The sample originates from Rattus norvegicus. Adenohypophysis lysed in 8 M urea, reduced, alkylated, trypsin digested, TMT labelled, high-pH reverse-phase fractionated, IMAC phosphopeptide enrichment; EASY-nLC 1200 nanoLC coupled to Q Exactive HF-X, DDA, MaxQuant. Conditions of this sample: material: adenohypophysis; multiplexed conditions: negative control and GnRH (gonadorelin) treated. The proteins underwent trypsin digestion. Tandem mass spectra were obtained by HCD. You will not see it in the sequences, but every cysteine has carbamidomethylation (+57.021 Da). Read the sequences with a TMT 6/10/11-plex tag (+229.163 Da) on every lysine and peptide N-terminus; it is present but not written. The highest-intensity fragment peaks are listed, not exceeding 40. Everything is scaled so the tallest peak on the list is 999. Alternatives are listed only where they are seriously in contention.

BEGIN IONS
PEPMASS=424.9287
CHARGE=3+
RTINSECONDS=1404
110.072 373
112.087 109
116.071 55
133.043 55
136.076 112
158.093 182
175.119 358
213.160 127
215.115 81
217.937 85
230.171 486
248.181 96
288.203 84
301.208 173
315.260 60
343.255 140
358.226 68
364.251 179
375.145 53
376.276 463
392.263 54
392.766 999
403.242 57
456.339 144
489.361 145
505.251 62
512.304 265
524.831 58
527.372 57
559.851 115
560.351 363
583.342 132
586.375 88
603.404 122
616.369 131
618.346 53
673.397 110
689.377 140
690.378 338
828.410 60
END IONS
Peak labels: 376.28 is y1 +K, 489.36 is y2 +L, 603.40 is y3 +N, 301.21 is b1 +A, 512.30 is b3 +PN, 583.34 is b4 +A, 586.38 is y3-NH3, 230.17 is intact tag
Candidate sequences:
1. APNASNLK [almost certain]
PTMs: only the fixed ones | Error: +3.1 ppm | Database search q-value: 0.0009 | Species: Rattus norvegicus | Stretches of unproven order: P2-N3